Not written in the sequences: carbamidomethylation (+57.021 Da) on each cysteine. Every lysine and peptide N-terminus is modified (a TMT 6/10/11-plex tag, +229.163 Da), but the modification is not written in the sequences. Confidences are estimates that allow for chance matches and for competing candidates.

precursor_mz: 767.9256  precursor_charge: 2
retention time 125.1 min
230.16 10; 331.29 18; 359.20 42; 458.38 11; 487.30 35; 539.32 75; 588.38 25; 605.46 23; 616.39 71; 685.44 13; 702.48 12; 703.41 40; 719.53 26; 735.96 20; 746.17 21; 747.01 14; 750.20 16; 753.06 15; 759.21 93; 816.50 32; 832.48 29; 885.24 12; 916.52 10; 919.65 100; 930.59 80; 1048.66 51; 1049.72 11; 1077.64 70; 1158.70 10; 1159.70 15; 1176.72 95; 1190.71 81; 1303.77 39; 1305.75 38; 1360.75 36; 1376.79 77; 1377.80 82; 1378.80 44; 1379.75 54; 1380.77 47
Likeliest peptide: EQESLNFLIGR
Probability: 99%
Chemical formula: C65[13C]4H112N17[15N]O21
Share of listed intensity explained: 66%
Bonds covered: 10 of 10
Fragment matches:
331.29 → a_1
359.20 → b_1
458.38 → y_4
487.30 → b_2
588.38 → a_3
605.46 → y_5
616.39 → b_3
685.44 → b_4-H2O
702.48 → y_6-NH3
703.41 → b_4
719.53 → y_6
759.21 → p-H2O 2+
816.50 → b_5
832.48 → y_7
919.65 → y_8
930.59 → b_6
1048.66 → y_9
1049.72 → y_9 isotope
1077.64 → b_7
1158.70 → y_10-H2O
1159.70 → y_10-NH3
1176.72 → y_10
1190.71 → b_8
1303.77 → b_9
1360.75 → b_10

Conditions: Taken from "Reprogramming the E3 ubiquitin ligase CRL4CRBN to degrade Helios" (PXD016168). The specimen is from Homo sapiens. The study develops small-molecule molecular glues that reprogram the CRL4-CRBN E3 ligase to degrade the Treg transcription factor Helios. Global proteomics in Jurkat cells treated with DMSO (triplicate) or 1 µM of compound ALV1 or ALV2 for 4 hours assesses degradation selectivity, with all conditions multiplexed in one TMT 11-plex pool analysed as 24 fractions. Peptides were generated by digestion with trypsin. Fragmentation by CID; spectra measured on Orbitrap Fusion Lumos. MS2 resolution: low (0.5 m/z tolerance).